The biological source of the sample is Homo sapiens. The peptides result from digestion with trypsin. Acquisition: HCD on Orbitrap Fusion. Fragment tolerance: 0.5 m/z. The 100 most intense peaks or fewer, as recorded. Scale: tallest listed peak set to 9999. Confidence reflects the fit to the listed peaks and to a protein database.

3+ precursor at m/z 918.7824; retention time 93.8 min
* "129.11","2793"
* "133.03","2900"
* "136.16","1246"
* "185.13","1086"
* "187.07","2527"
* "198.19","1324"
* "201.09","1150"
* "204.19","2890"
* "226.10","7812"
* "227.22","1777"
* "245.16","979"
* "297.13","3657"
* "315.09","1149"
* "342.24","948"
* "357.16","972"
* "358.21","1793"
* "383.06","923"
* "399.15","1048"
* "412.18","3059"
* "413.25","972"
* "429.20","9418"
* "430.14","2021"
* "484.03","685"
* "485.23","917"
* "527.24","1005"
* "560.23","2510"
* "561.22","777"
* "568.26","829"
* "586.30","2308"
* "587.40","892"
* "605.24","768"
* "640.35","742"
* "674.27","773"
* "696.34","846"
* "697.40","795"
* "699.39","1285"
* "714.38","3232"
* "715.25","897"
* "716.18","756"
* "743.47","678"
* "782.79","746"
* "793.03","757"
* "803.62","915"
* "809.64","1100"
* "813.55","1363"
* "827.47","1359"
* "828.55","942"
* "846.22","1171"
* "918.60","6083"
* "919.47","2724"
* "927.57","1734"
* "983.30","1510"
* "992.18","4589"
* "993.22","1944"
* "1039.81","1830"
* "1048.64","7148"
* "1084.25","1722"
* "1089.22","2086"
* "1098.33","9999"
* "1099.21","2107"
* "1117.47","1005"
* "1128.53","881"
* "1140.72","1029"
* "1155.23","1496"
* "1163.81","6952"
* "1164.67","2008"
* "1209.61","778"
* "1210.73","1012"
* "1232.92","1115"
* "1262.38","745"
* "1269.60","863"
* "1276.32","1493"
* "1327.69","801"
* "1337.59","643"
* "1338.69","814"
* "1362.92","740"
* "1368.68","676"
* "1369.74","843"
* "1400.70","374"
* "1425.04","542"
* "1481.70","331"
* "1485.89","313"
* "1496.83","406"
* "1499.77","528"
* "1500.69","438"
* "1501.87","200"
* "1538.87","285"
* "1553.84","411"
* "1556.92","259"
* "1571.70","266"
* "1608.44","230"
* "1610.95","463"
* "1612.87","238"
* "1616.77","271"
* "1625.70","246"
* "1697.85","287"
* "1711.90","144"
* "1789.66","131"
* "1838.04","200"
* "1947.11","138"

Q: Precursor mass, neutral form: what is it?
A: First m/z − 1.00728, then × 3: 2753.325 Da.

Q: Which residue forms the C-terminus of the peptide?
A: Asparagine [N].

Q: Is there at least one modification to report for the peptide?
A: No, there is none to report.

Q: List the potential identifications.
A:
1) EDLLDQLKQEGQVGHYELVMPQAN: 99%

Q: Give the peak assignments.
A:
133.03	y1
136.16	immonium Y
187.07	y2-NH3
204.19	y2
245.16	b2
315.09	y3-NH3
358.21	b3
412.18	y4-NH3
413.25	y4-NH3 isotope
429.20	y4
430.14	y4 isotope
560.23	y5
561.22	y5 isotope
568.26	b5-H2O
586.30	b5
587.40	b5 isotope
696.34	b6-H2O
699.39	b12 2+
714.38	b6
715.25	b6 isotope
743.47	y13 2+
827.47	b7
846.22	b15 2+
927.57	b16 2+ or a8
992.18	b17 2+
1048.64	b18 2+
1089.22	b19-H2O 2+
1098.33	b19 2+
1163.81	b20 2+
1269.60	b11
1276.32	b22 2+
1485.89	y13
1496.83	b13
1553.84	b14